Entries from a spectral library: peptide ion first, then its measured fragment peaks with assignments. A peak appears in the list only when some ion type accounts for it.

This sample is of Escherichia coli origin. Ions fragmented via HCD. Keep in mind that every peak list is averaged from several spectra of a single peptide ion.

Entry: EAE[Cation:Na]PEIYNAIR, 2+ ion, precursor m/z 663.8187
102.055 17 a1
112.087 10 Imm-R-NH3
136.076 22 Imm-Y
158.093 14 y1-NH3
173.092 24 a2
175.119 100 y1
183.077 10 b2-H2O
185.129 11 int(AI)
201.087 23 b2
227.103 12 int(PE)
324.117 10 a3
352.112 17 b3
456.258 21 y4-NH3
599.297 31 y10 2+
654.812 31 prec-H2O 2+
749.433 9 y6
968.391 10 b8
975.527 16 y8
1011.441 19 a9
1039.432 8 b9
Confidence: near certain